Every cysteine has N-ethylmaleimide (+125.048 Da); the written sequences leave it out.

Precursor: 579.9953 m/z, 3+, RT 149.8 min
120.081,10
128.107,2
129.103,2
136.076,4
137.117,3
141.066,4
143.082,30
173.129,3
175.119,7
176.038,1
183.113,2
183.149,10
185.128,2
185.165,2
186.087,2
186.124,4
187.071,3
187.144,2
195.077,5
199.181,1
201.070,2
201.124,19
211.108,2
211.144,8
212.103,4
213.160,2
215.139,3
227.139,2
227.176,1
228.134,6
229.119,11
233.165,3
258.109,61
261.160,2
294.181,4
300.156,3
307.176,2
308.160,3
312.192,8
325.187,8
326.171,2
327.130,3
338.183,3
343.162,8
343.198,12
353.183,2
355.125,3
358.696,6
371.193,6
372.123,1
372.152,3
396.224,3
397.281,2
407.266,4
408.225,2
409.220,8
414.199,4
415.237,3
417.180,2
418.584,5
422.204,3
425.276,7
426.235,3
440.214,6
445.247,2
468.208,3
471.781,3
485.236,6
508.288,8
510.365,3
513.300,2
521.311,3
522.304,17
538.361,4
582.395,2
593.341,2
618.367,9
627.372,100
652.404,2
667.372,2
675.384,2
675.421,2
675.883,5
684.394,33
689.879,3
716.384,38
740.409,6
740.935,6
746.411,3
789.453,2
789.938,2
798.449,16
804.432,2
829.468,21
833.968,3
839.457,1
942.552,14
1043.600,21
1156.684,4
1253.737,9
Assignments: 175.119 is y1, 338.183 is y2, 409.220 is y3, 508.288 is y4, 716.384 is y6, 358.696 is y6++, 829.468 is y7, 415.237 is y7++, 942.552 is y8, 471.781 is y8++, 1043.600 is y9, 522.304 is y9++, 1156.684 is y10, 1253.737 is y11, 627.372 is y11++, 684.394 is y12++, 740.935 is y13++, 798.449 is y14++, 833.968 is y15++, 143.082 is b2, 258.109 is b3, 371.193 is b4, 485.236 is b5, 513.300 is y9-H2O++, 618.367 is y11-H2O++, 675.384 is y12-H2O++, 675.883 is y12-NH3++, 789.938 is y14-NH3++, 353.183 is b4-H2O, 468.208 is b5-NH3, 343.198 is a4, 183.149 is PL-CO internal, 187.071 is AD internal, 187.144 is LT-CO internal, 199.181 is LL-CO internal, 201.124 is DL-CO internal, 211.144 is PL internal, 212.103 is NP internal, 215.139 is LT internal, 227.176 is LL internal, 228.134 is LN internal, 229.119 is DL internal, 294.181 is PLT-H2O internal, 300.156 is ADL internal, 312.192 is PLT internal, 325.187 is LNP internal, 343.162 is DLN internal, 414.199 is ADLN internal, 425.276 is PLTL internal, 426.235 is NPLT internal, 440.214 is DLNP internal, 538.361 is PLTLL internal, 675.421 is PLTLLH internal, 136.076 is immonium Y
Call: AADLNPLTLLHAVAYR
Certainty: 0.99
Could also be: none
Modified residues: none | Molecular formula: C79H128N22O22 | Theoretical neutral mass: 1736.9574 Da | Explained intensity: 83% | Bond coverage: 14 of 15 | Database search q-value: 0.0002 | From protein: Actin-related protein 8 (Arp8, Q9VX09) | Location: 50-65 | Protein's organism: Drosophila melanogaster | Observed mass: 1736.964 Da

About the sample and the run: Sample organism: Drosophila melanogaster. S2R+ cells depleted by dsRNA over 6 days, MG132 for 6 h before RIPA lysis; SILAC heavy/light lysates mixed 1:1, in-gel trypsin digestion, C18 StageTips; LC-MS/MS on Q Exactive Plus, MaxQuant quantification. Sample conditions: strain: S2R+; material: cells; silac mix: Hakai knockdown (heavy) vs lacZ control knockdown (light), forward. Digestion: trypsin. MS2 spectra: HCD, acquired on Q Exactive Plus.